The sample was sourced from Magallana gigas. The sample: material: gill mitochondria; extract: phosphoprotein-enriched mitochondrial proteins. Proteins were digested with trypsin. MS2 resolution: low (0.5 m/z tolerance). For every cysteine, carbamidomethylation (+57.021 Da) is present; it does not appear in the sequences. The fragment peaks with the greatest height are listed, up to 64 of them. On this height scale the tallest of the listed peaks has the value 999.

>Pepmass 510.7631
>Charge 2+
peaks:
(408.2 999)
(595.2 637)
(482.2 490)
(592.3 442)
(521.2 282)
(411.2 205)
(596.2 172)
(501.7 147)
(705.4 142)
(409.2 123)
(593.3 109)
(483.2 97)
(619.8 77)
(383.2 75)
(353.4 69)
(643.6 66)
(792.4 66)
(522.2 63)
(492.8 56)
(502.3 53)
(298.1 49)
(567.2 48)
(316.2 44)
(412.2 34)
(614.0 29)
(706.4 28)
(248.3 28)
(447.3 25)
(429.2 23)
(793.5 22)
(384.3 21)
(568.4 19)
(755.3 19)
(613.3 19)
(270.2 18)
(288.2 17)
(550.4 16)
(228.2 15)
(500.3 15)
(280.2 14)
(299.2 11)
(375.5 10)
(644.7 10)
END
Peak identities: 248.3: y_2, 298.1: b_2-H2O, 316.2: b_2, 353.4: y_6^2+, 408.2: y_3, 409.2: y_3 M+1, 411.2: b_3-H2O, 429.2: b_3, 482.2: b_4-H2O, 483.2: b_4-H2O M+1, 500.3: b_4, 501.7: precursor-H2O^2+, 521.2: y_4, 522.2: y_4 M+1, 592.3: y_5, 593.3: y_5 M+1, 595.2: b_5-H2O, 596.2: b_5-H2O M+1, 613.3: b_5, 705.4: y_6, 706.4: y_6 M+1, 755.3: b_6-H2O
Assignment: EWIALCTK
Posterior probability: 99%
Molecular formula: C46H73N11O13S | Error: +0.6 ppm | Intensity explained: 86% | Backbone bonds with an ion: 5 of 7